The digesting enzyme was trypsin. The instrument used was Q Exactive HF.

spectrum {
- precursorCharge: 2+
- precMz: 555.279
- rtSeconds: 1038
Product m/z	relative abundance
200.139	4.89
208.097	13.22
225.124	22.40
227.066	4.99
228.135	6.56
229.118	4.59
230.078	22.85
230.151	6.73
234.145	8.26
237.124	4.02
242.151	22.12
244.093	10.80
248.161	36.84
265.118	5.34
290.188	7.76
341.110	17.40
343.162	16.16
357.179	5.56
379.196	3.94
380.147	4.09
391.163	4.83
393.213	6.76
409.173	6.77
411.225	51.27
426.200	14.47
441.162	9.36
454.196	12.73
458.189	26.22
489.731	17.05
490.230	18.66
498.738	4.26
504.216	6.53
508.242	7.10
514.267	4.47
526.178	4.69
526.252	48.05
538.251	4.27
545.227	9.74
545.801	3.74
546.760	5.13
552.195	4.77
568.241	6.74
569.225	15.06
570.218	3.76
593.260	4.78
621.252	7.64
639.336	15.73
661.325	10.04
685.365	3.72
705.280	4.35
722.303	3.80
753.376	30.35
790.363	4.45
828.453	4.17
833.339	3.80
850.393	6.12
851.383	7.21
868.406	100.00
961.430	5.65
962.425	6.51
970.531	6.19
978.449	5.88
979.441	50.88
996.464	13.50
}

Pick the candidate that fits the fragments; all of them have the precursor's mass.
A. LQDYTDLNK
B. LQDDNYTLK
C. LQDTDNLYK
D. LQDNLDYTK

Best fit: D
The b and y ion matches total 6 for A, 6 for B, 6 for C and 10 for D.

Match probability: 99%
Matched peaks:
200.14 internal NL-CO
225.12 b2-NH3
228.14 internal NL
229.12 internal LD
230.08 internal DN
230.15 y2-H2O
237.12 internal YT-CO
242.15 b2
244.09 internal QD
248.16 y2
265.12 internal YT
343.16 internal DNL
357.18 b3
380.15 internal DYT
393.21 y3-H2O
411.23 y3
454.20 b4-NH3
458.19 internal DNLD
489.73 y8-H2O++
490.23 y8-H2O++ 13C
498.74 y8++
508.24 y4-H2O
526.25 y4
546.76 precursor-NH3++
639.34 y5
753.38 y6
850.39 y7-H2O
851.38 y7-NH3
868.41 y7
978.45 y8-H2O
979.44 y8-NH3
996.46 y8